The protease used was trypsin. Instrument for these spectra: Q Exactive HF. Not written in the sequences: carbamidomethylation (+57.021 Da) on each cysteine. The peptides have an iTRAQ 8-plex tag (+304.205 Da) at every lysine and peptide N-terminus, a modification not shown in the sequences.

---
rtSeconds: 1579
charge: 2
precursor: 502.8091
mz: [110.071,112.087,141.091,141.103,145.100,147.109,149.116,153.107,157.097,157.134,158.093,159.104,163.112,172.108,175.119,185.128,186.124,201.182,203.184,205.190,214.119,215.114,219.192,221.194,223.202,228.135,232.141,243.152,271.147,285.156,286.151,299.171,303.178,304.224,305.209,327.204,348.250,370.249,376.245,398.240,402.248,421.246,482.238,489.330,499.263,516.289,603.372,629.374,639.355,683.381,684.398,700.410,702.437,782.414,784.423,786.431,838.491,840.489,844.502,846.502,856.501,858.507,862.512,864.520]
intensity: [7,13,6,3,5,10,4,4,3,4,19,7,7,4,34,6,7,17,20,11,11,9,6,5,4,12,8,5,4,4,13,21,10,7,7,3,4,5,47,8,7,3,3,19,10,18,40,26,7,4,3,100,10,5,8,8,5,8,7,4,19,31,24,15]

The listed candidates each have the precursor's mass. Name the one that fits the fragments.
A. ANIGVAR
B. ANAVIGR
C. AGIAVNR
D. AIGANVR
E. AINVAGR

AINVAGR, choice E.

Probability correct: 0.99
Marked peaks:
112.09: imm R-NH3
158.09: y1-NH3
175.12: y1
215.11: y2-NH3
228.14: VAG internal
232.14: y2
285.16: NVA internal
286.15: y3-NH3
303.18: y3
327.20: INV internal
348.25: a1
376.25: b1
398.24: INVA internal
402.25: y4
489.33: b2
499.26: y5-NH3
516.29: y5
603.37: b3
629.37: y6
702.44: b4